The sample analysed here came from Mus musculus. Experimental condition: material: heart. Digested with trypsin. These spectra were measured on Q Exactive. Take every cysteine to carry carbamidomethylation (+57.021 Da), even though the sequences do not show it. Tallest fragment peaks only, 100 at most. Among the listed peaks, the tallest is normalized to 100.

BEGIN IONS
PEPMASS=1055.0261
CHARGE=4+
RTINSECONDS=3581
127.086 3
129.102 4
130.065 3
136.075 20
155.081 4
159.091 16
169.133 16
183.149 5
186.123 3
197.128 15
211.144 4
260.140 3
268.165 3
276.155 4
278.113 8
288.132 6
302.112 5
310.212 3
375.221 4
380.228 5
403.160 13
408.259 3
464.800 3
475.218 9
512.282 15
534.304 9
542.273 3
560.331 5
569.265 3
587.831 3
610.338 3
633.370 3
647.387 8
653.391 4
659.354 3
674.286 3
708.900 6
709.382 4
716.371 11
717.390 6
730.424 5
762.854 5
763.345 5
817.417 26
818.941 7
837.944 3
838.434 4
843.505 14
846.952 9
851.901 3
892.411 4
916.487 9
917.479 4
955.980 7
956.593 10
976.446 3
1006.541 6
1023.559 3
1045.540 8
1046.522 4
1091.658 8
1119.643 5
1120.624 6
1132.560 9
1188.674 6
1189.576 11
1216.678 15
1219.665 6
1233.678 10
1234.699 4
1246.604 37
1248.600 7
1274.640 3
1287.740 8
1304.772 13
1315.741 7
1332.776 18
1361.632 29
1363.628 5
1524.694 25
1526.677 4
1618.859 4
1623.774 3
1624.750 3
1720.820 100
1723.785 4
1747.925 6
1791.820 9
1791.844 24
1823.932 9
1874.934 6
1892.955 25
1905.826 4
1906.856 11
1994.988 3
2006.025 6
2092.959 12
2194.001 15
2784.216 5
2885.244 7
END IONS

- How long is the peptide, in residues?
  It has 40 residues.

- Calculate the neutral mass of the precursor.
  From (m/z − 1.00728) × 4 we get 4216.075 Da.

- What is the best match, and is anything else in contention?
  IPGPPGKPVIYNVTSDGMSLTWDAPVYDGGSEVTGFHVEK
Reliability: fairly high
Also possible: n/a

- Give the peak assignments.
  127.086 is int(PG-CO) | 129.102 is y1-H2O | 136.075 is Imm-Y | 155.081 is int(PG) | 159.091 is Imm-W | 169.133 is int(PV-CO) | 183.149 is a2 | 186.123 is int(GK) | 197.128 is int(PV) | 211.144 is b2 | 260.140 is int(TW-CO) | 268.165 is b3 | 276.155 is y2 | 278.113 is int(YN) | 288.132 is int(TW) | 302.112 is int(WD) | 310.212 is int(PVI) | 375.221 is y3 | 380.228 is int(PPGK) | 403.160 is int(TWD) | 475.218 is int(PVYD) | 512.282 is y4 | 534.304 is int(PGPPGK) | 560.331 is b11++ | 647.387 is b7 | 659.354 is y5 | 708.900 is b14-NH3++ | 716.371 is y6 | 762.854 is y14++ | 817.417 is y7 | 837.944 is b17-H2O++ | 838.434 is b17-NH3++ | 843.505 is b9 | 846.952 is b17++ | 851.901 is y16-H2O++ | 916.487 is y8 | 955.980 is b19++ | 956.593 is b10 | 1045.540 is y9 | 1091.658 is a11 | 1119.643 is b11 | 1132.560 is y10 | 1189.576 is y11 | 1216.678 is b12-NH3 | 1246.604 is y12 | 1304.772 is a13 | 1315.741 is b13-NH3 | 1332.776 is b13 | 1361.632 is y13 | 1524.694 is y14 | 1618.859 is b16-NH3 | 1623.774 is y15 | 1720.820 is y16 | 1791.844 is y17 | 1823.932 is b18 | 1892.955 is b19-H2O | 1906.856 is y18 | 2006.025 is b20-H2O | 2092.959 is y19 | 2194.001 is y20 | 2784.216 is y26